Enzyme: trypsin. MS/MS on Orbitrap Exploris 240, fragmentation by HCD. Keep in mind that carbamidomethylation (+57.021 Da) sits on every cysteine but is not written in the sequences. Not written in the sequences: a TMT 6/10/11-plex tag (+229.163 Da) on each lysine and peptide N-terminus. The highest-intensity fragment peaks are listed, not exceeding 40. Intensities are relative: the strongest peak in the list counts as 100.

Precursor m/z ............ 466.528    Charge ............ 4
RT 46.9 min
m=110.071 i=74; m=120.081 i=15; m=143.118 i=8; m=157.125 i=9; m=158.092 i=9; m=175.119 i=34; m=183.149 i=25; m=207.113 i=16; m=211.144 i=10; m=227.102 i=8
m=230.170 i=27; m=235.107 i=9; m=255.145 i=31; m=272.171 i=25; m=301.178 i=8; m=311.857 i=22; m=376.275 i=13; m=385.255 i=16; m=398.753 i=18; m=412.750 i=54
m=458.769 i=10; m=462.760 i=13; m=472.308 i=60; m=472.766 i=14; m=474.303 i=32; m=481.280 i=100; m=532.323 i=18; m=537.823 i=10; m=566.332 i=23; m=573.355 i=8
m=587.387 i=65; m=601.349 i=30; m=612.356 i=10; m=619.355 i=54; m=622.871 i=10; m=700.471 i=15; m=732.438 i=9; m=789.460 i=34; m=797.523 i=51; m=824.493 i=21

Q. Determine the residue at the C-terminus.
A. That is arginine (R).

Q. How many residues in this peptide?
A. Residue count: 14.

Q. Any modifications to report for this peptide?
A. No, none.

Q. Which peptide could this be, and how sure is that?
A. {"RLPNNHIGISFIPR": "99%"}

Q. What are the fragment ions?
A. y(1) 175.12 | y(2) 272.17 | y(3) 385.26 | y(4) 532.32 | y(5) 619.36 | y(6) 732.44 | y(7) 789.46 | b(5) 824.49 | b(5)²⁺ 412.75 | b(6)²⁺ 481.28 | b(7)²⁺ 537.82 | b(8)²⁺ 566.33 | b(9)²⁺ 622.87 | y(1)-NH3 158.09 | y(2)-NH3 255.15 | y(5)-H2O 601.35 | y(5)-H2O²⁺ 301.18 | b(6)-NH3²⁺ 472.77 | internal-LP-CO 183.15 | internal-SF-CO 207.11 | internal-LP 211.14 | internal-SF 235.11 | immonium H 110.07 | immonium F 120.08 | tag ion 230.17